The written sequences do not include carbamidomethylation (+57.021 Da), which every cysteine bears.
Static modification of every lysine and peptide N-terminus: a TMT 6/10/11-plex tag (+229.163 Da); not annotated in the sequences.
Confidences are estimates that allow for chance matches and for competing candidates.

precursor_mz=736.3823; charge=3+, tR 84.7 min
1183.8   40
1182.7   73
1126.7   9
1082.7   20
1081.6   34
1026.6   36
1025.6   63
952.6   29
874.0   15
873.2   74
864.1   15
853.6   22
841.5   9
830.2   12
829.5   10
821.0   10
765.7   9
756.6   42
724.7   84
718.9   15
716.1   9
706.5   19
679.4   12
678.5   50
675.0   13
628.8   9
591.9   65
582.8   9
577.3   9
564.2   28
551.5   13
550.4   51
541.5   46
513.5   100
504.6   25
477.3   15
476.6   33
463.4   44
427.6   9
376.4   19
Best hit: SM[Oxidation]LEFVETPSYQSSK
Estimated confidence: 99%
Theoretical neutral mass: 2206.1233 Da
Bonds covered: 11 of 14
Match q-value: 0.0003
Precursor neutral mass: 2206.125 Da
Residues the ladder does not order: S1-L3, P9-S10
What each peak is: 376.4 y1+; 463.4 y2+; 550.4 y3+; 678.5 y4+; 841.5 y5+; 1025.6 y7+; 513.5 y7++; 1126.7 y8+; 564.2 y8++; 628.8 y9++; 577.3 b3+; 706.5 b4+; 853.6 b5+; 952.6 b6+; 1081.6 b7+; 541.5 b7++; 1182.7 b8+; 591.9 b8++; 765.7 b11++; 829.5 b12++; 873.2 b13++; 504.6 y7-H2O++; 582.8 b8-H2O++; 675.0 b10-H2O++; 756.6 b11-H2O++; 551.5 y3+ isotope; 679.4 y4+ isotope; 1026.6 y7+ isotope; 1082.7 b7+ isotope; 1183.8 b8+ isotope

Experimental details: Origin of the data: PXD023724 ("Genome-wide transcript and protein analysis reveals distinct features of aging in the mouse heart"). The sample was sourced from Mus musculus. Whole hearts lysed in SDS buffer, reduced/alkylated, methanol/chloroform precipitated, Lys-C/trypsin digested, TMT 10-plex labelled, basic reversed-phase fractionated into 24 fractions, LC-MS/MS on Orbitrap Fusion. Recorded for this sample: strain: Diversity Outbred; material: heart; mixed in run: 10 mice of ages 6, 12 and 18 months, both sexes. The digesting enzyme was trypsin. Setup: Orbitrap Fusion, CID. Low-resolution MS/MS; allow 0.5 m/z on fragment masses.